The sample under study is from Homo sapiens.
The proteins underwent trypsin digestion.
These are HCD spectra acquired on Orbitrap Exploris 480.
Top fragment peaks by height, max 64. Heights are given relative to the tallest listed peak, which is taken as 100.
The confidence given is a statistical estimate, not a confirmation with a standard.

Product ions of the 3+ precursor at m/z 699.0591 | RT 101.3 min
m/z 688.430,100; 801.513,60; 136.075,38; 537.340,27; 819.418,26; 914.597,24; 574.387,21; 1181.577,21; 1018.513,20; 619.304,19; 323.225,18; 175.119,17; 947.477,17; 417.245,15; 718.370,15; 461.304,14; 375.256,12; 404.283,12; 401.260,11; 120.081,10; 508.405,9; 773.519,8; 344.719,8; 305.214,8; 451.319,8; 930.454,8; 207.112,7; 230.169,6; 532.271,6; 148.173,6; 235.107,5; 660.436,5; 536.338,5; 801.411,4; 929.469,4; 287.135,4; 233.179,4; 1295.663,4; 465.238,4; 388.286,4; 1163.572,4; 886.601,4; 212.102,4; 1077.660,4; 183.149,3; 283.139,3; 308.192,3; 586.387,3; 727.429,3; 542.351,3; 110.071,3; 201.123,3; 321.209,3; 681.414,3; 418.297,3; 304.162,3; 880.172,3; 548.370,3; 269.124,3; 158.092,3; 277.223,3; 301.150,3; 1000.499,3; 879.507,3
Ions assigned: y1 +R at 175.119, y2 +E at 304.162, y3 +I at 417.245, y4 +D at 532.271, y5 +S at 619.304, y6 +V at 718.370, y7 +T at 819.418, y8 +Q at 947.477, y9 +A at 1018.513, y10 +Y at 1181.577, b1 +[+304.2071]-V at 404.283, b2 +G at 461.304, b3 +L at 574.387, b4 +N at 688.430, b5 +L at 801.513, b6 +L at 914.597, b7 +Y at 1077.660, y1-NH3 at 158.092, y2-NH3 at 287.135, y5-H2O 2+ at 301.150, y7-H2O at 801.411, y8-H2O at 929.469, y8-NH3 at 930.454, y8-H2O 2+ at 465.238, y9-H2O at 1000.499, y10-H2O at 1163.572, a4 at 660.436, a5 at 773.519, a6 at 886.601, TV internal at 201.123, YA-CO internal at 207.112, YA internal at 235.107, imm. Y at 136.075, intact tag at 305.214
Sequence: [+304.2071]-VGLNLLYAQTVSDIER, 99%
Theoretical neutral mass: 2094.1646 Da; Precursor mass error: -4.3 ppm; Explained intensity: 74%; Source protein: Sorting nexin-17 (SNX17, Q15036); Observed mass: 2094.155 Da